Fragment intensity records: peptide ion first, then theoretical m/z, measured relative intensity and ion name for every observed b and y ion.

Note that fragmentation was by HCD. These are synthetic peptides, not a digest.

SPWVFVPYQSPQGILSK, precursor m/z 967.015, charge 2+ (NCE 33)
147.113 3 y1
185.092 6 b2
234.145 5 y2
347.229 6 y3
371.171 43 b3
470.240 32 b4
517.334 6 y5
609.330 3 y11 2+
617.308 27 b5
716.377 14 b6
742.446 38 y7
829.478 17 y8
957.536 5 y9
1120.600 4 y10
1217.652 100 y11
1316.721 14 y12
1463.789 11 y13
1562.858 2 y14

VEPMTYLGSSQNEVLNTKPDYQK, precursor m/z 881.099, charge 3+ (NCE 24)
147.113 3 y1
229.118 36 b2
326.171 6 b3
438.235 8 y3
553.796 3 y9 2+
558.259 6 b5
603.330 6 y10 2+
650.314 17 y5
721.323 6 b6
724.873 6 y12 2+
778.409 6 y6
788.902 3 y13 2+
832.418 17 y14 2+
834.407 11 b7
875.934 19 y15 2+
904.445 100 y16 2+
960.987 50 y17 2+
993.500 8 y8
1042.518 42 y18 2+
1093.042 61 y19 2+
1106.584 8 y9
1158.562 11 y20 2+
1207.089 78 y21 2+

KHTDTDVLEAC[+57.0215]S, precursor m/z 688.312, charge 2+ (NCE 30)
106.050 3 y1
266.081 100 y2
266.161 9 b2
337.118 24 y3
349.659 2 b6 2+
367.209 3 b3
399.193 8 b7 2+
455.735 17 b8 2+
466.160 6 y4
482.236 5 b4
520.256 55 b9 2+
555.775 39 b10 2+
579.244 7 y5
583.283 3 b5
635.790 12 b11 2+
678.313 2 y6
698.310 13 b6
797.379 37 b7
910.463 40 b8
1039.505 46 b9
1110.543 69 b10

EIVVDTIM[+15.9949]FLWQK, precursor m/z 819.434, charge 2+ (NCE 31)
147.113 9 y1
243.134 100 b2
275.171 15 y2
342.202 49 b3
441.271 4 b4
461.251 53 y3
556.298 3 b5
574.335 20 y4
657.345 4 b6
721.403 23 y5
868.439 32 y6
981.523 17 y7
1064.533 2 b9
1082.570 24 y8
1197.597 62 y9
1296.666 39 y10
1395.734 18 y11

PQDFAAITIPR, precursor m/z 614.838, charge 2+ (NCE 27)
175.119 5 y1
226.119 67 b2
272.172 32 y2
341.146 47 b3
385.256 8 y3
486.303 30 y4
488.214 15 b4
559.251 10 b5
566.311 8 y10 2+
599.388 31 y5
630.288 13 b6
670.425 45 y6
741.462 44 y7
743.372 4 b7
888.530 36 y8
1003.557 100 y9
1131.616 18 y10

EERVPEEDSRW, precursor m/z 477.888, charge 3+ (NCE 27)
205.097 7 y1
282.132 5 y4 2+
306.161 5 b5 2+
361.198 7 y2
370.682 2 b6 2+
415.194 9 b3
448.230 67 y3
459.701 40 y7 2+
514.262 28 b4
563.257 100 y4
587.286 16 y9 2+
651.807 14 y10 2+
692.300 98 y5
740.357 16 b6
821.342 28 y6
918.395 9 y7

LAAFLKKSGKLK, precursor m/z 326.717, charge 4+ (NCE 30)
147.113 38 y1
185.128 11 b2
223.160 2 y4 2+
256.166 5 b3
260.197 25 y2
266.676 6 y5 2+
330.724 6 y6 2+
350.234 23 y9 3+
373.913 23 y10 3+
386.758 5 b7 2+
388.292 5 y3
394.771 58 y7 2+
397.592 4 y11 3+
445.313 15 y4
451.313 74 y8 2+
524.847 100 y9 2+
532.345 78 y5
560.366 67 y10 2+
660.440 98 y6
772.508 2 b7
788.535 50 y7
901.619 15 y8